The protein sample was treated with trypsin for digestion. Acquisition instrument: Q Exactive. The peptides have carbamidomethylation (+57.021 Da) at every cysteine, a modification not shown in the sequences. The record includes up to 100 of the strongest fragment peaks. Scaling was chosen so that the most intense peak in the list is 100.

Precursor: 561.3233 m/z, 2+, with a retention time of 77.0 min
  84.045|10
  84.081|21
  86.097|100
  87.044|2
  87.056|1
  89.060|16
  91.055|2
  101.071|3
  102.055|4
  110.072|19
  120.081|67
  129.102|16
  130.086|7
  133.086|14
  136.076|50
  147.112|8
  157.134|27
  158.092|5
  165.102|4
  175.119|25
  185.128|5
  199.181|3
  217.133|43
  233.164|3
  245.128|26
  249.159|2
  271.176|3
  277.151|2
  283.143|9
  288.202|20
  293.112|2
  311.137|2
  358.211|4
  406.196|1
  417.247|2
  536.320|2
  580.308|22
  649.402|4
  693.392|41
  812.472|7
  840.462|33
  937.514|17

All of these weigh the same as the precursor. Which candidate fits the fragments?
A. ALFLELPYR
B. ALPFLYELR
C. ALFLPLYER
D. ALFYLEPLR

Answer: B
b and y ions matched in the spectrum: 3 for A, 8 for B, 4 for C and 4 for D.

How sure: firm, 99%
Matched peaks: 84.045 (imm. E-18), 86.097 (imm. L/I), 102.055 (imm. E), 120.081 (imm. F), 136.076 (imm. Y), 157.134 (a2), 158.092 (y1-17), 175.119 (y1), 185.128 (b2), 217.133 (internal-PF-28), 245.128 (internal-PF), 271.176 (y2-17), 288.202 (y2), 293.112 (internal-YE), 358.211 (internal-LPF), 406.196 (internal-LYE), 417.247 (y3), 580.308 (y4), 693.392 (y5), 840.462 (y6), 937.514 (y7)